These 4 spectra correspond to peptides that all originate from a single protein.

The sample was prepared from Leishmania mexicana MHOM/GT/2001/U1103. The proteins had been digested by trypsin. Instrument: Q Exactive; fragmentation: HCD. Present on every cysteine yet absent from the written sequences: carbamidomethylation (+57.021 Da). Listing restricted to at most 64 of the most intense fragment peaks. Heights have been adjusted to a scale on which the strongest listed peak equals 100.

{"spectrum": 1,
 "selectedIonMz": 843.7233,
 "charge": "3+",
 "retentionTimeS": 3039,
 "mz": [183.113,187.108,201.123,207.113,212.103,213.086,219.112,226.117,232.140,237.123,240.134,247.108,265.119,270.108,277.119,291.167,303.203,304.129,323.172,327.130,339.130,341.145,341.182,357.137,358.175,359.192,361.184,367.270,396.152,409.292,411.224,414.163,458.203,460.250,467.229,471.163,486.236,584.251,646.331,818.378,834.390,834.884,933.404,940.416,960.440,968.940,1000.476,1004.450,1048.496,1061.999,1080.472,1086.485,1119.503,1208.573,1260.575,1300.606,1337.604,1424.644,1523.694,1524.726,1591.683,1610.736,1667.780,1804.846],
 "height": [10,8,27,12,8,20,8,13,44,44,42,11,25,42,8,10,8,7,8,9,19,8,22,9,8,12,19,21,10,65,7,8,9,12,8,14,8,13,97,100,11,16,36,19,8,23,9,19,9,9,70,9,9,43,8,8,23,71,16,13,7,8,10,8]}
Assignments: y2 +GR = 232.14; y3 +E = 361.18; y4 +V = 460.25; y5 +W = 646.33; y7 +GD = 818.38; y8 +D = 933.40; y9 +F = 1080.47; y10 +K = 1208.57; y11 +E = 1337.60; y12 +S = 1424.64; y13 +V = 1523.69; y14 +S = 1610.74; y15 +G = 1667.78; y15++ = 834.39; y17++ +PD = 940.42; y18++ +G = 968.94; y19++ +A = 1004.45; b4 = 359.19; y8-H2O++ = 458.20; y18-NH3++ = 960.44; b3-H2O = 240.13; b4-H2O = 341.18; TV-H2O internal = 183.11; SV internal = 187.11; TV internal = 201.12; PD internal = 213.09; AGP internal = 226.12; TY-CO internal = 237.12; TY-H2O internal = 247.11; TY internal = 265.12; GPD internal = 270.11; GPDG internal = 327.13; AGPD internal = 341.15; PDGS internal = 357.14; y15++ isotope = 834.88
Assignment: GTVTYAGPDGSVSEKFDGDWVEGR
Match confidence: 99%

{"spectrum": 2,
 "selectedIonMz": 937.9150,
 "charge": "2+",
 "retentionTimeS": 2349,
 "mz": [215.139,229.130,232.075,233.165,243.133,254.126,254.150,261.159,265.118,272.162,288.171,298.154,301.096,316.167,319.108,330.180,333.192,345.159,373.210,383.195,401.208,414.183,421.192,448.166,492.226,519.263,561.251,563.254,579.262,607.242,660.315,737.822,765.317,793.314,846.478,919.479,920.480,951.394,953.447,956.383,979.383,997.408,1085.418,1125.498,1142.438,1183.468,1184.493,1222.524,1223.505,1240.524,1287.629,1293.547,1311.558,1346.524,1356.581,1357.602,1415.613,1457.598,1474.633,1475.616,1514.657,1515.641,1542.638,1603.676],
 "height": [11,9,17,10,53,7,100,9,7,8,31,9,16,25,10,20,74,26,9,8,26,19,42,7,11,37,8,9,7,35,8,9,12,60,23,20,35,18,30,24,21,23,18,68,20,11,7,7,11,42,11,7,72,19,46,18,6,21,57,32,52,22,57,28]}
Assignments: y2 +WK = 333.19; y4 +GE = 519.26; y7 +RYD = 953.45; y9 +GD = 1125.50; y9++ = 563.25; y10 +D = 1240.52; y11 +A = 1311.56; y12 +Y = 1474.63; y12++ = 737.82; y13 +E = 1603.68; b3 +GTL = 272.16; b4 +E = 401.21; b12 = 1356.58; b14 +GE = 1542.64; y2-NH3 = 316.17; y10-H2O = 1222.52; y10-NH3 = 1223.51; y11-H2O = 1293.55; y12-NH3 = 1457.60; b3-H2O = 254.15; b4-H2O = 383.20; a4 = 373.21; TL internal = 215.14; LE internal = 243.13
Assignment: GTLEYADGDRYDGEWK
Match confidence: 99%

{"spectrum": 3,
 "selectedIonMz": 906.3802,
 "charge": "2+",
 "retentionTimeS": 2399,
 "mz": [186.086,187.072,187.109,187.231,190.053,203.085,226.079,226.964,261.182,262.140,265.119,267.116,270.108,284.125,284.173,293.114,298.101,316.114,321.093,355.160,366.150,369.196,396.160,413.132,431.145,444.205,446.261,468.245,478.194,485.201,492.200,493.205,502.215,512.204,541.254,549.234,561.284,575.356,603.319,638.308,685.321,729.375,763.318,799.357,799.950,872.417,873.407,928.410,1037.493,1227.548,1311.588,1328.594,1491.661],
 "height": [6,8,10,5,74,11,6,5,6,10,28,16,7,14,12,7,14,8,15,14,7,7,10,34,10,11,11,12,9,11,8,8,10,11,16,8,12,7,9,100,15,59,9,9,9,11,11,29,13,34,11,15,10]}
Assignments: y3 +HGR = 369.20; y6 +GQM = 685.32; y7 +N = 799.36; y8 +E = 928.41; y11 +GEI = 1227.55; y12 +T = 1328.59; y13 +Y = 1491.66; b1 +[Acetyl]-M[Oxidation] = 190.05; b2 +M = 321.09; y12-NH3 = 1311.59; MYT internal = 396.16
Assignment: [Acetyl]-M[Oxidation]MYTGEIENGQMHGR
Match confidence: 95%
Close rivals: [Acetyl]-MM[Oxidation]YTGEIENGQMHGR 5%

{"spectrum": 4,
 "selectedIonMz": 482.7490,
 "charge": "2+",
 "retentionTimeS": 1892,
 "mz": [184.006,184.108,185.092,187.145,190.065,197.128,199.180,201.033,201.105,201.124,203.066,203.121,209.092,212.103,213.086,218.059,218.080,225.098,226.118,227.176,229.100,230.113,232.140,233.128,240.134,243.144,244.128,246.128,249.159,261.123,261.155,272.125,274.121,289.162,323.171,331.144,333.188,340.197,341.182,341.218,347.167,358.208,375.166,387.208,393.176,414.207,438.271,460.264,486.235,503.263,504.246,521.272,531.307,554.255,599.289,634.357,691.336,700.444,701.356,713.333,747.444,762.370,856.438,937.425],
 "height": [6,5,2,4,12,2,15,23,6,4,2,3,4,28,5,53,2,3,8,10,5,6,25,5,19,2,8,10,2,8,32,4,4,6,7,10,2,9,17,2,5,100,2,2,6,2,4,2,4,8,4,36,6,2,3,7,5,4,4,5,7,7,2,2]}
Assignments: y2 +NK = 261.16; y3 +P = 358.21; y4 +Y = 521.27; y5 +I = 634.36; y6 +L = 747.44; b2 +GC = 218.06; b3 +L = 331.14; y2-H2O = 243.14; y2-NH3 = 244.13; y3-H2O = 340.20; y3-NH3 = 341.18; y4-H2O = 503.26; y4-NH3 = 504.25; a2 = 190.07; PN-CO internal = 184.11; LI-CO internal = 199.18; PN internal = 212.10; LI internal = 227.18; YP-CO internal = 233.13; CL-CO internal = 246.13; YP internal = 261.12; CL internal = 274.12; YPN internal = 375.17; CLI internal = 387.21
Assignment: GCLIYPNK
Match confidence: 99%
Apparently also in the isolation window: ASGDYCIIISHNHETGR, 4+, precursor 483.23. Ions: y2 = 232.14; y3 = 333.19; y5 = 599.29; y6 = 713.33; y8 = 937.43

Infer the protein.
MORN repeat-containing protein 1 (LMXM_29_3310, E9B1A6).

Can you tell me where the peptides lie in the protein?
MMYTGEIENGQMHGR (1-15), GCLIYPNK (16-23), GTLEYADGDRYDGEWK (85-100), GTVTYAGPDGSVSEKFDGDWVEGR (131-154).

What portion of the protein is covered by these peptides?
18% coverage, from 63 of 358 residues.